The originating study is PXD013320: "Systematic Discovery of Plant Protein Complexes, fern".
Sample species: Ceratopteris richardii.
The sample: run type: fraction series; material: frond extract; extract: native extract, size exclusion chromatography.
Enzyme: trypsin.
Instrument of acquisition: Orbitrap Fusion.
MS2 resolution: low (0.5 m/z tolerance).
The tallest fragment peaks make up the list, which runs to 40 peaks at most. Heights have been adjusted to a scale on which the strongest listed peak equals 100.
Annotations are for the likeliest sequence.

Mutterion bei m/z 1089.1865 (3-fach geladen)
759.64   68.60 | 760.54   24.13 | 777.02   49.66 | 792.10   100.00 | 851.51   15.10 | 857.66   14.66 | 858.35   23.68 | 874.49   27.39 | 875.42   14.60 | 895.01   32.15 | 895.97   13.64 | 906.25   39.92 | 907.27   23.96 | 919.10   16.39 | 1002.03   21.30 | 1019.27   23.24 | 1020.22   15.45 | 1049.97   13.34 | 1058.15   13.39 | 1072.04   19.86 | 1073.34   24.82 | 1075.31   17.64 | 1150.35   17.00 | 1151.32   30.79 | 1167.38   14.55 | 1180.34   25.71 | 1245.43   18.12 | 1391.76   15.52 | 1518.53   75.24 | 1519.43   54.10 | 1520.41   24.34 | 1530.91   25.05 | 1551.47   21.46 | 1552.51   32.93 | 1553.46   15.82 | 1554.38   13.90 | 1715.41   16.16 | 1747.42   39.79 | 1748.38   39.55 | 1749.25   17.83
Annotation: 777.02 = y7; 906.25 = y8 +E; 1019.27 = y9 +I; 1150.35 = y10 +M; 1518.53 = y14; 759.64 = y14^2+; 858.35 = y16^2+ +PV; 1167.38 = y21^2+; 1551.47 = b13; 874.49 = b15^2+ +PV; 1002.03 = b18^2+ +PGT; 1180.34 = b21^2+ +LMI; 1245.43 = y11-H2O or b22^2+; 907.27 = y8 iso1; 1020.22 = y9 iso1; 1519.43 = y14 iso1
Shortlist:
#1 LIDYGYHAPTM(+15.99)SWPVPGTLMIEPTESESK (0.90)
PTMs: oxidation on M11; Formula: C147H221N33O47S2; Calculated monoisotopic mass: 3264.5359 Da; Precursor mass error: +0.5 ppm; Matched intensity: 47%; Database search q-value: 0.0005; Observed mass: 3264.538 Da